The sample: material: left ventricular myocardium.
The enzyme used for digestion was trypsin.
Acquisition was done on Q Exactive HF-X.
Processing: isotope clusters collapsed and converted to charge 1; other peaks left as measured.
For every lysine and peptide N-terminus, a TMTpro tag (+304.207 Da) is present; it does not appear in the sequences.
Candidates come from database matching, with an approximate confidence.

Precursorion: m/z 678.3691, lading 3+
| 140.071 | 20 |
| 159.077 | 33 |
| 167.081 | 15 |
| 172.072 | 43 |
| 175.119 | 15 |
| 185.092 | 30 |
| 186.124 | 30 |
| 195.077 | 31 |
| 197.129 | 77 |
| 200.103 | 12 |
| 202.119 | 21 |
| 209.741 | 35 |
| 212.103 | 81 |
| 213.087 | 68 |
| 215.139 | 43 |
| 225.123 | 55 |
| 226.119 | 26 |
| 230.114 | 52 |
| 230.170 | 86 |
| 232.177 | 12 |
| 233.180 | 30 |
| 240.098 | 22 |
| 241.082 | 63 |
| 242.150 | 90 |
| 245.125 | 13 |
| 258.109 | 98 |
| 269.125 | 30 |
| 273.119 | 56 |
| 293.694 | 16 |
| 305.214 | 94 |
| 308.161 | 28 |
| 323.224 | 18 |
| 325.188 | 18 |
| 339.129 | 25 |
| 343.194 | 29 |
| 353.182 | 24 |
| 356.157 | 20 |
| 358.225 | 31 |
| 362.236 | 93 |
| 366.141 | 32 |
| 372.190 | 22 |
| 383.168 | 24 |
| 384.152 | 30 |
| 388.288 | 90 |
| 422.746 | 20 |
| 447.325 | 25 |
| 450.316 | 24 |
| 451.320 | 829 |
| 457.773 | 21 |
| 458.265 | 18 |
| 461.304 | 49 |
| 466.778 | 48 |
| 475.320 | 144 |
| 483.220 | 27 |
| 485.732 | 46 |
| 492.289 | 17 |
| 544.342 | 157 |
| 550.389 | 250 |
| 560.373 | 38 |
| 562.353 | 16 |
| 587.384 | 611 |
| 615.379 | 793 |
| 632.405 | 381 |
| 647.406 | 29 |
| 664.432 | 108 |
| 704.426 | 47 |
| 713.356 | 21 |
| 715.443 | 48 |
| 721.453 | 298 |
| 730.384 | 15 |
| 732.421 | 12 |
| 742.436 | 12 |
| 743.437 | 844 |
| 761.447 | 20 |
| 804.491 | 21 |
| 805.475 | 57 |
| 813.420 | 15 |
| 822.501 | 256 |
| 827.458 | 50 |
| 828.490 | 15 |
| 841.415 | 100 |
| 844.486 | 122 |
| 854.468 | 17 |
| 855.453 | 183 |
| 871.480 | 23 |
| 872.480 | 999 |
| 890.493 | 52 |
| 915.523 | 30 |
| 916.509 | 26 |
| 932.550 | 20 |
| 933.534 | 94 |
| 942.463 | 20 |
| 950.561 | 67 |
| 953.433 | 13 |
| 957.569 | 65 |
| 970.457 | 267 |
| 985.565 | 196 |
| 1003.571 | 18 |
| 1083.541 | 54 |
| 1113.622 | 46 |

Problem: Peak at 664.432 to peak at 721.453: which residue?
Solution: Here the gap is 57.021, a match for glycine (G) with its residue mass of 57.021.

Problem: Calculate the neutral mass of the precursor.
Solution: First m/z − 1.00728, then × 3: 2032.085 Da.

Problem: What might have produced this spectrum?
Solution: GIS[+79.9663]AQEIQTGNVK
Confidence: 0.99

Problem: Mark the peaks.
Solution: 451.320 [y1], 550.389 [y2], 664.432 [y3], 721.453 [y4], 822.501 [y5], 950.561 [y6], 362.236 [b1], 475.320 [b2], 713.356 [b4], 841.415 [b5], 970.457 [b6], 1083.541 [b7], 647.406 [y3-NH3], 704.426 [y4-NH3], 804.491 [y5-H2O], 805.475 [y5-NH3], 932.550 [y6-H2O], 933.534 [y6-NH3], 466.778 [y6-H2O(2+)], 544.342 [b3-H3PO4], 615.379 [b4-H3PO4], 743.437 [b5-H3PO4], 872.480 [b6-H3PO4], 953.433 [b6-NH3], 985.565 [b7-H3PO4], 1113.622 [b8-H3PO4], 447.325 [a2], 813.420 [a5], 942.463 [a6], 159.077 [internal TG], 172.072 [internal GN], 200.103 [internal AQ], 202.119 [internal QT-CO], 212.103 [internal QT-H2O], 230.114 [internal QT], 240.098 [internal QE-H2O], 242.150 [internal IQ], 258.109 [internal QE], 273.119 [internal TGN], 372.190 [internal TGNV], 305.214 [cleaved tag]

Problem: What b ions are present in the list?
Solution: b1, b2, b4, b5, b6 and b7.

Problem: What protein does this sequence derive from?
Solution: Xin actin-binding repeat-containing protein 2 (XIRP2, A4UGR9), residues 866 to 878.

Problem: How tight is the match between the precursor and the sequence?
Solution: The m/z calculates to 678.3690, so the error is +0.2 ppm.